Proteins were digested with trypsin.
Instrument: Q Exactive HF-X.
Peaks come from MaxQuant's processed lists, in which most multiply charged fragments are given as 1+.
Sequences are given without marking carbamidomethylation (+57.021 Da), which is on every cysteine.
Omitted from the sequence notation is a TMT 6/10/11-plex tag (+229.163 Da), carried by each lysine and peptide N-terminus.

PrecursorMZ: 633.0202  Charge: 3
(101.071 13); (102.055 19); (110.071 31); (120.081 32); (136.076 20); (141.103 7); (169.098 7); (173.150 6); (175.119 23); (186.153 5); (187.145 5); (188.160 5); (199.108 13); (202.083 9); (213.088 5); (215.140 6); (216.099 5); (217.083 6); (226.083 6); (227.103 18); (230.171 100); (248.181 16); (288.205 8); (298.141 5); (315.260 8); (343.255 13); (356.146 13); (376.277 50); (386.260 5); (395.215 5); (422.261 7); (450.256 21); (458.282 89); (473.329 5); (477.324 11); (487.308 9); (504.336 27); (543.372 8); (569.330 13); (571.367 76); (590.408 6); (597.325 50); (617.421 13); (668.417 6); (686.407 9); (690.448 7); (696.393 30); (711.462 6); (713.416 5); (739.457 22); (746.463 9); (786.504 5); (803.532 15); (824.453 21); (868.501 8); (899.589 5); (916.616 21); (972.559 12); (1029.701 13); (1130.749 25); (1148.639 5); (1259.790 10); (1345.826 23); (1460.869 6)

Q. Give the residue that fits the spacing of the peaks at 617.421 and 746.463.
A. Difference 129.042, in line with glutamate (E) (residue mass 129.043).

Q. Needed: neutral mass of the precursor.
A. Mass (neutral) 1896.039 Da, computed as (m/z − 1.00728) × 3.

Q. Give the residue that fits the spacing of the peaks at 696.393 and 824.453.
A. The spacing comes out at 128.060. That corresponds to glutamine (Q), residue mass 128.059.

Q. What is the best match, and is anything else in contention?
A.
- GYFVQTPEELQK - confident

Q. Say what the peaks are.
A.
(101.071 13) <Q immonium>; (102.055 19) <E immonium>; (110.071 31) <unassigned>; (120.081 32) <F immonium>; (136.076 20) <Y immonium>; (141.103 7) <unassigned>; (169.098 7) <unassigned>; (173.150 6) <unassigned>; (175.119 23) <unassigned>; (186.153 5) <unassigned>; (187.145 5) <unassigned>; (188.160 5) <unassigned>; (199.108 13) <unassigned>; (202.083 9) <unassigned>; (213.088 5) <unassigned>; (215.140 6) <unassigned>; (216.099 5) <unassigned>; (217.083 6) <unassigned>; (226.083 6) <unassigned>; (227.103 18) <unassigned>; (230.171 100) <whole tag>; (248.181 16) <unassigned>; (288.205 8) <unassigned>; (298.141 5) <unassigned>; (315.260 8) <unassigned>; (343.255 13) <unassigned>; (356.146 13) <int(PEE)>; (376.277 50) <y1>; (386.260 5) <unassigned>; (395.215 5) <unassigned>; (422.261 7) <a2>; (450.256 21) <b2>; (458.282 89) <unassigned>; (473.329 5) <unassigned>; (477.324 11) <unassigned>; (487.308 9) <y2-NH3>; (504.336 27) <y2>; (543.372 8) <unassigned>; (569.330 13) <a3>; (571.367 76) <unassigned>; (590.408 6) <unassigned>; (597.325 50) <b3>; (617.421 13) <y3>; (668.417 6) <unassigned>; (686.407 9) <unassigned>; (690.448 7) <unassigned>; (696.393 30) <b4>; (711.462 6) <unassigned>; (713.416 5) <unassigned>; (739.457 22) <unassigned>; (746.463 9) <y4>; (786.504 5) <unassigned>; (803.532 15) <unassigned>; (824.453 21) <b5>; (868.501 8) <unassigned>; (899.589 5) <unassigned>; (916.616 21) <unassigned>; (972.559 12) <y6>; (1029.701 13) <unassigned>; (1130.749 25) <unassigned>; (1148.639 5) <unassigned>; (1259.790 10) <unassigned>; (1345.826 23) <unassigned>; (1460.869 6) <unassigned>

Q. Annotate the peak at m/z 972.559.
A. It is y6 at m/z 972.559: the last 6 residues (PEELQK), charge 1+.